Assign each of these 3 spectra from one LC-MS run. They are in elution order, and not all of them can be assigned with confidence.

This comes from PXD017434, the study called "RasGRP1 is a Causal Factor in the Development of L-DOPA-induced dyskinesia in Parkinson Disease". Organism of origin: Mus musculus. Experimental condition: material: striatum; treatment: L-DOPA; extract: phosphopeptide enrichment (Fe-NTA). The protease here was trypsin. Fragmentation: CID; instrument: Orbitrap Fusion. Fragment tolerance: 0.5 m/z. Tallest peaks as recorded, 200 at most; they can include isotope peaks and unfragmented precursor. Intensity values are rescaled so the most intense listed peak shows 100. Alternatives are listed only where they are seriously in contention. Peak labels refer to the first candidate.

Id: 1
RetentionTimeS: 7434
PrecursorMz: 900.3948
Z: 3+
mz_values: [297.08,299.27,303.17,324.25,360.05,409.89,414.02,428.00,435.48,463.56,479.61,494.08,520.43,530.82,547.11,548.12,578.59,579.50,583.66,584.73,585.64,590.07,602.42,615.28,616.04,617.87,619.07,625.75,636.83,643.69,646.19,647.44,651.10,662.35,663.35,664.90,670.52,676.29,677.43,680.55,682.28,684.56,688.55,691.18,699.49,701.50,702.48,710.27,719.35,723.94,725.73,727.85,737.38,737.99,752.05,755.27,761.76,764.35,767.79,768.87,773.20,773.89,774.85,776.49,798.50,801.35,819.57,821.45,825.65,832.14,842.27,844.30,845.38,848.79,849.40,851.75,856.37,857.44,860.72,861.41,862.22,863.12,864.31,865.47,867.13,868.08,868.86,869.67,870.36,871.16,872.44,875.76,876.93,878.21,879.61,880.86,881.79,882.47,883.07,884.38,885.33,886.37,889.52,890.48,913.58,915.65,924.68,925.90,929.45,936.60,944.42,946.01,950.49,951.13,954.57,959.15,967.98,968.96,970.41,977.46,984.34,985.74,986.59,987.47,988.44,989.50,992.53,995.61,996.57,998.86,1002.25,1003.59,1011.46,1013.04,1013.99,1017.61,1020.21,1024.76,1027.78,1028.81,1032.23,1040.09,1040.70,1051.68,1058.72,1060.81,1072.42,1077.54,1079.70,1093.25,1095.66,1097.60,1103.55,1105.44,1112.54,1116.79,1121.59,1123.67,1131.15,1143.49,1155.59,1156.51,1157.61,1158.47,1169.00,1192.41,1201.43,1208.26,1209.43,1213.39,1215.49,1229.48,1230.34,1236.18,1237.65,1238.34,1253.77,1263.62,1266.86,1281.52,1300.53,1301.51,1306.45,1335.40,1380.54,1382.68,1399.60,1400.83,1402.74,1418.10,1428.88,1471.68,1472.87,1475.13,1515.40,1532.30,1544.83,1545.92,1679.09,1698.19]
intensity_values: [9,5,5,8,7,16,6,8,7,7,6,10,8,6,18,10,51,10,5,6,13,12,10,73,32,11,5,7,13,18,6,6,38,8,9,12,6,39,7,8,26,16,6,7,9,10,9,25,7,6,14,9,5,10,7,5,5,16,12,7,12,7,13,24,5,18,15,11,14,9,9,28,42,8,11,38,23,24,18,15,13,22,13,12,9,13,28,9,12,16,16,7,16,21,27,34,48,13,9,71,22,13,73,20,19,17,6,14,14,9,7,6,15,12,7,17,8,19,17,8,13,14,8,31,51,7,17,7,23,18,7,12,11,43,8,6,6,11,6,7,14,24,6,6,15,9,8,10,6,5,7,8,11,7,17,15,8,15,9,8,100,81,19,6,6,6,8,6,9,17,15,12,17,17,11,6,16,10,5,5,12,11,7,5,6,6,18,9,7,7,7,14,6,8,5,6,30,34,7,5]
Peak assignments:
  676.29 y6
  987.47 y9 +PDV
  1155.59 y11 +PA
  578.59 y11(2+)
  1399.60 y13 +DE
  849.40 y16(2+) +NLA
  844.30 b6
  1229.48 b10
  615.28 b10(2+)
  1300.53 b11 +A
  821.45 b14(2+) +DEP
  1112.54 b20(2+)
  872.44 y8-H2O
  970.41 y9-NH3
  723.94 b13-H3PO4(2+)
  868.08 precursor-H3PO4(3+)
  677.43 y6 13C
  1156.51 y11 13C
  1301.51 b11 13C
Peptide: (+229.16)-SSS(+79.97)AMASANLADEPAPDVEAEDGR
Assignment confidence: 40%
Other contenders: (+229.16)-SS(+79.97)SAMASANLADEPAPDVEAEDGR [35%]; (+229.16)-SSSAMAS(+79.97)ANLADEPAPDVEAEDGR [15%]; (+229.16)-S(+79.97)SSAMASANLADEPAPDVEAEDGR [5%]

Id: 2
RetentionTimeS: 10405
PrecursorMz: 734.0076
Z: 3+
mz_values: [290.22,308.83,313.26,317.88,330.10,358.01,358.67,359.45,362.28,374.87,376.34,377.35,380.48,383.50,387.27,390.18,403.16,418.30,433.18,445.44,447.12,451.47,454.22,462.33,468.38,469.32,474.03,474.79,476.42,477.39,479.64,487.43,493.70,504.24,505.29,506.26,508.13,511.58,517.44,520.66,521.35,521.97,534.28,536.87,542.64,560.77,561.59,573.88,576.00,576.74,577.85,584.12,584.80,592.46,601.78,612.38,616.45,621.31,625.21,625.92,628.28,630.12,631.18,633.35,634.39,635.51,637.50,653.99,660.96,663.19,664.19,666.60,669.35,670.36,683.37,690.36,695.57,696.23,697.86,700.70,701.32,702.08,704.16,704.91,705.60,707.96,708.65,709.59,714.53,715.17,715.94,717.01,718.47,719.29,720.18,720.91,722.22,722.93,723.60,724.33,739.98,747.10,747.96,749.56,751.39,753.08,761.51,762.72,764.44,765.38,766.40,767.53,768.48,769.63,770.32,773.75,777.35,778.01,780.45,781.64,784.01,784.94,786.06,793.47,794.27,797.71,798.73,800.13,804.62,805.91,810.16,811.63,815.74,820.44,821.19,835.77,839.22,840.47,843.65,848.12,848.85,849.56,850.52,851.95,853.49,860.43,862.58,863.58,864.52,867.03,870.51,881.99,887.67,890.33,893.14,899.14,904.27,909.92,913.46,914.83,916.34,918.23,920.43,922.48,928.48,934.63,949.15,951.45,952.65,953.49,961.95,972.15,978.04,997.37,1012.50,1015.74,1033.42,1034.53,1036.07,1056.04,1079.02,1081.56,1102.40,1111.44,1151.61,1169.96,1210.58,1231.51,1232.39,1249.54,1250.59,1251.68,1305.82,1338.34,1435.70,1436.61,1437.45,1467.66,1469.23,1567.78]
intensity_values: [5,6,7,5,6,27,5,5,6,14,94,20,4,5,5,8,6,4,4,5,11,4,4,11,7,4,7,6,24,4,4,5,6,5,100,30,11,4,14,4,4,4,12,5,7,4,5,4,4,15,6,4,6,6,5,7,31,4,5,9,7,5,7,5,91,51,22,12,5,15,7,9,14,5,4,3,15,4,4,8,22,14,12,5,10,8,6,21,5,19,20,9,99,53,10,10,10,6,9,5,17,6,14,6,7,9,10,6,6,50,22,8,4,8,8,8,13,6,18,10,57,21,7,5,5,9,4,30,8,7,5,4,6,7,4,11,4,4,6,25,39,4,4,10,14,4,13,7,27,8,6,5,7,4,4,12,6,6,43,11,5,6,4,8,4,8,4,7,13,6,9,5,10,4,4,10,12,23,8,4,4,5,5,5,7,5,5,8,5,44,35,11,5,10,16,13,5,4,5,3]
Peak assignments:
  376.34 y1 +K(+229.16)
  505.29 y2 +E
  634.39 y3 +E
  765.38 y4 +M
  951.45 y5 +W
  476.42 y5(2+)
  1033.42 b6
  517.44 b6(2+)
  1249.54 b8 +SE
  1435.70 b9 +W
  718.47 b9(2+)
  784.01 b10(2+) +M
  848.85 b11(2+) +E
  1231.51 b8-H2O
  616.45 b8-H2O(2+)
  669.35 b9-H3PO4(2+)
  701.32 precursor-H3PO4(3+)
  377.35 y1 13C
  506.26 y2 13C
  766.40 y4 13C
  1232.39 b8-H2O 13C
  1250.59 b8 13C
  1436.61 b9 13C
Peptide: (+229.16)-QPS(+79.97)FTYSEWMEEK(+229.16)
Assignment confidence: 75%
Other contenders: (+229.16)-QPSFT(+79.97)YSEWMEEK(+229.16) [15%]; (+229.16)-QPSFTY(+79.97)SEWMEEK(+229.16) [10%]

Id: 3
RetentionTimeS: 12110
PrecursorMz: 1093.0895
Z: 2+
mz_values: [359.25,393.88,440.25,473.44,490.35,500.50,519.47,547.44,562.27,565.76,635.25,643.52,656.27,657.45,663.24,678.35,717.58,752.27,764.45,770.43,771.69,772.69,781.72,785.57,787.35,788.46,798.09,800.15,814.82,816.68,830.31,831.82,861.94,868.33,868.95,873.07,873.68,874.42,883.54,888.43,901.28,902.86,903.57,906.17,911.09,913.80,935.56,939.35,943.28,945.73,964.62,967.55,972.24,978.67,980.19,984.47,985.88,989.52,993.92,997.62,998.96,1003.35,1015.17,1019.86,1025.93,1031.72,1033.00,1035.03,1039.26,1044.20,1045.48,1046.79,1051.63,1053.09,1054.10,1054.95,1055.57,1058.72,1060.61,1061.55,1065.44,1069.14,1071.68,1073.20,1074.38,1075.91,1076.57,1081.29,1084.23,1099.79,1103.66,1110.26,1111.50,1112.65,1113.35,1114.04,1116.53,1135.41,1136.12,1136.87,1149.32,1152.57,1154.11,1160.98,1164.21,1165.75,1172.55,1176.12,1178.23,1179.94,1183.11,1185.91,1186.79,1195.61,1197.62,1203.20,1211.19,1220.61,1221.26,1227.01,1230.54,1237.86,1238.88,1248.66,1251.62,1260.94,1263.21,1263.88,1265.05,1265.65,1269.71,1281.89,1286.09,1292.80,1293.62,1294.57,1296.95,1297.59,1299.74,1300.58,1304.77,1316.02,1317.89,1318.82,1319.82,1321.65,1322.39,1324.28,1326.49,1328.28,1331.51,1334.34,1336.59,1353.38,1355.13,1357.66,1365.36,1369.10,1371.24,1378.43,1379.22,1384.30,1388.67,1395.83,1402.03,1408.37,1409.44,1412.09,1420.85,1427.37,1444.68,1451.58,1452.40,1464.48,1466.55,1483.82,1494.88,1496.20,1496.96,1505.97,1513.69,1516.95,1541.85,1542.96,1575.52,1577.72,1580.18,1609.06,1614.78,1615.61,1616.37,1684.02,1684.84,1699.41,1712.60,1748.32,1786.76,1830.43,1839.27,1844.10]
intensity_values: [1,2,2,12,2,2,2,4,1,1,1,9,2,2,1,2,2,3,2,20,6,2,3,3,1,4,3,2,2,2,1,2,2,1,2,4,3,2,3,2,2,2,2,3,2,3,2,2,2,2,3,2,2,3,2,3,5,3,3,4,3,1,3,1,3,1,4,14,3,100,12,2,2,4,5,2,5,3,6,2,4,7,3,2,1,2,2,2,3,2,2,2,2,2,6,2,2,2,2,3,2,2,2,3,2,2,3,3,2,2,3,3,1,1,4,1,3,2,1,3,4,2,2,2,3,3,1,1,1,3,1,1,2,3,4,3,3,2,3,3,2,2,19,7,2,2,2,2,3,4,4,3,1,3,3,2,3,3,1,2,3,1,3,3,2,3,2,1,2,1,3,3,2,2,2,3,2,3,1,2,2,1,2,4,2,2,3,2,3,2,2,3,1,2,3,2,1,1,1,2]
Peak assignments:
  473.44 y2 +PK(+229.16)
  643.52 y4 +GL
  873.68 y6 +TE
  1317.89 y10
  547.44 b3 +(+229.16)-IGF
  1112.65 b8
  1542.96 b12
  1483.82 y12-H3PO4
  770.43 b6-H3PO4
  1395.83 b11-H2O
  519.47 a3
  1044.20 precursor-H3PO4(2+)
  1318.82 y10 13C
Peptide: (+229.16)-IGFGPS(+79.97)PFSLTEGLPK(+229.16)
Assignment confidence: 55%
Other contenders: (+229.16)-IGFGPSPFS(+79.97)LTEGLPK(+229.16) [40%]